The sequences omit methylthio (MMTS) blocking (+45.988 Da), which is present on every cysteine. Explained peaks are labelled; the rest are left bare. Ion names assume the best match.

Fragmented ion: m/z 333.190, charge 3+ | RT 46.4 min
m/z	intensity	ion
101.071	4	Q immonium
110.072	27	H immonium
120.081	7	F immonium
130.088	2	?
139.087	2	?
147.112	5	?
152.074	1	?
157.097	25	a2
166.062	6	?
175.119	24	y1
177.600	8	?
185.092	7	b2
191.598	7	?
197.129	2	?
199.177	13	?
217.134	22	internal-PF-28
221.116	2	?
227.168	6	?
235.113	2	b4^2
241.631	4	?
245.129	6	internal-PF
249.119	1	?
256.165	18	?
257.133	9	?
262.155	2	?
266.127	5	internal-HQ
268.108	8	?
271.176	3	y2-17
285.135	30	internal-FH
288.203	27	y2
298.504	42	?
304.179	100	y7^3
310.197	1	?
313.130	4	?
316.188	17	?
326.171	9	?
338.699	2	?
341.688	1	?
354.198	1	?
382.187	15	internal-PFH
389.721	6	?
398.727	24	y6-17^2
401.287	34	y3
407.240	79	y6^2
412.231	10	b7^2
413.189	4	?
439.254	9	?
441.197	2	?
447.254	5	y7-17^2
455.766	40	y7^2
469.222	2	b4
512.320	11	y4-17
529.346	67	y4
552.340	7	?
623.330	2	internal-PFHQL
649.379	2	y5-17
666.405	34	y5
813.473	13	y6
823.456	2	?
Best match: SPFHQLIR
Assignment confidence: confident
Mods: none | Theoretical neutral mass: 996.5505 Da | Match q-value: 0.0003 | Observed mass: 996.548 Da | Order not fixed by the main ion series: none

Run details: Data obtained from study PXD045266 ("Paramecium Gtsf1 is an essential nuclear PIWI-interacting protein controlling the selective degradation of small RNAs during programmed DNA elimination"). Derived from Paramecium triaurelia. Experimental condition: strain: 51; material: whole cells; time: about 1.5 h before onset of autogamy; extract: anti-FLAG immunoprecipitation. The peptides result from digestion with trypsin. What were the spectra measured on? LTQ Orbitrap Elite.